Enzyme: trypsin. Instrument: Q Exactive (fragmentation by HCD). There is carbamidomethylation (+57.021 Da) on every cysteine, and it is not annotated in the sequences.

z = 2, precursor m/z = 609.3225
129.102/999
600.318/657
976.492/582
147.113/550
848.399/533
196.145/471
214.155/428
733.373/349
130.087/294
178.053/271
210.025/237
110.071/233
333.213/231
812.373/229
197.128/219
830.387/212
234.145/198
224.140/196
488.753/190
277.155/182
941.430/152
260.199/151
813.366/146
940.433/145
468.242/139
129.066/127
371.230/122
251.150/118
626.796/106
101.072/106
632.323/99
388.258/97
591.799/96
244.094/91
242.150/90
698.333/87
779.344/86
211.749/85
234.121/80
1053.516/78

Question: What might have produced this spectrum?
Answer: QIKDTEDQIK [confident]

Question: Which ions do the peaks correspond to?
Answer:
mz,ion
147.113,y1
260.199,y2
388.258,y3
632.323,y5
733.373,y6
848.399,y7
976.492,y8
488.753,y8++
242.150,b2
830.387,b7
129.102,y1-H2O
130.087,y1-NH3
371.230,y3-NH3
224.140,b2-H2O
468.242,b4-NH3
698.333,b6-NH3
812.373,b7-H2O
813.366,b7-NH3
940.433,b8-H2O
941.430,b8-NH3
1053.516,b9-H2O
101.072,a1
214.155,a2
600.318,prec-H2O++
244.094,internal DQ

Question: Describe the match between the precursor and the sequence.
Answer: With a calculated m/z of 609.3222, the error comes to +0.4 ppm.

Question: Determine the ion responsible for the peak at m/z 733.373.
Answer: The identity of the m/z 733.373 peak is y6: the last 6 residues (TEDQIK), charge 1+.

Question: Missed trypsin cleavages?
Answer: 1, namely after K3.

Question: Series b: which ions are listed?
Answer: b2 and b7.